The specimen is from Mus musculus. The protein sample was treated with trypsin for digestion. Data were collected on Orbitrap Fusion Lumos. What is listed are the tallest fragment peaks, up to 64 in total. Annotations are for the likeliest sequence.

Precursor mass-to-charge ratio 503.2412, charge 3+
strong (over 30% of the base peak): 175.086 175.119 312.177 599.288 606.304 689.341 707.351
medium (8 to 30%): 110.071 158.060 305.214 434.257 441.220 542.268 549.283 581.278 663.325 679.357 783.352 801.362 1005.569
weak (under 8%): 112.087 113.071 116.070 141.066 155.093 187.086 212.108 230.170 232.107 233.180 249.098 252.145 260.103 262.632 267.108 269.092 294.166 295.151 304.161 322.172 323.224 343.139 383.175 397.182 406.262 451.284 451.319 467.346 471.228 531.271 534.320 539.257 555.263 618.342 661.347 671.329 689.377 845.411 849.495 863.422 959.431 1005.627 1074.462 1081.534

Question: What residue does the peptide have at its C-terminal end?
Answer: R, that is, arginine.

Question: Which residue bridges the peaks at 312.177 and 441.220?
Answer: The match is glutamate (E): gap 129.043, residue mass 129.043.

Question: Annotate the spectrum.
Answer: y1 = 175.119; y2 = 312.177; y3 = 441.220; y4 = 542.268; y5 = 599.288; y6 = 801.362; y8 = 959.431; y9 = 1074.462; b1 = 434.257; b2 = 549.283; b3 = 606.304; b4 = 707.351; y2-18 = 294.166; y2-17 = 295.151; y3-18(2+) = 212.108; y4-18(2+) = 262.632; y5-18 = 581.278; y6-18 = 783.352; b2-18 = 531.271; b4-18 = 689.341; a1 = 406.262; a4 = 679.357; int(W[Oxidation]G-28) = 232.107; int(EH-18) = 249.098; int(W[Oxidation]G) = 260.103; int(EH) = 267.108; immonium H = 110.071; immonium R-17 = 112.087; whole tag = 305.214

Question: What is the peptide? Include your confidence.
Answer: [TMTpro]-EDGTW[Oxidation]GTEHR
Reliability: very likely

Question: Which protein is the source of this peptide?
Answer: Galectin-1 (Lgals1, P16045), residues 65 to 74.

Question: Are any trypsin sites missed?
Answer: Missed cleavages: none.